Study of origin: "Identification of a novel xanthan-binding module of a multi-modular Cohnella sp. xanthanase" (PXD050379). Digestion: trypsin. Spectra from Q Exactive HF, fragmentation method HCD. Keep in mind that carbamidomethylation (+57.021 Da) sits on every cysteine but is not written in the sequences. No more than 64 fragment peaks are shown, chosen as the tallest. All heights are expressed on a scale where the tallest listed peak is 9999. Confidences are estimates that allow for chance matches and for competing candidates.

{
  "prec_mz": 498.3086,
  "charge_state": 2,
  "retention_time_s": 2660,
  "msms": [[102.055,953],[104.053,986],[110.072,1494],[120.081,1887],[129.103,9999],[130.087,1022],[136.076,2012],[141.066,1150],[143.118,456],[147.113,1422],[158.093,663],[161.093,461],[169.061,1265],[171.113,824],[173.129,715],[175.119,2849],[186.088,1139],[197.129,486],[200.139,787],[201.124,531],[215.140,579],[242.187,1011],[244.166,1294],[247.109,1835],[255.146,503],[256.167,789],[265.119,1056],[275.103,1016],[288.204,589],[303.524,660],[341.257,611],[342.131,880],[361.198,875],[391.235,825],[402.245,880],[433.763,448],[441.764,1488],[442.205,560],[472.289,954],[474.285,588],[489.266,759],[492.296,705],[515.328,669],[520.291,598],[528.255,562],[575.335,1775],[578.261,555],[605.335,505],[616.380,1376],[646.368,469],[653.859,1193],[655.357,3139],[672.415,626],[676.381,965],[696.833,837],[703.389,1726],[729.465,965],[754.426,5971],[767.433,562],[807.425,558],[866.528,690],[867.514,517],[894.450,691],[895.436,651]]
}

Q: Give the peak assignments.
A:
- 120.081: imm F
- 136.076: imm Y
- 158.093: y1-NH3
- 175.119: y1
- 242.187: b2
- 341.257: b3
- 391.235: internal KVY
- 402.245: b7-H2O++
- 441.764: y7++
- 474.285: y4-H2O
- 492.296: y4
- 655.357: y5
- 754.426: y6

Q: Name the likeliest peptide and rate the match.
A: IKVYFAVR (0.99)

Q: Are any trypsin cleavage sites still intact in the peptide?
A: The count is 1, after K2.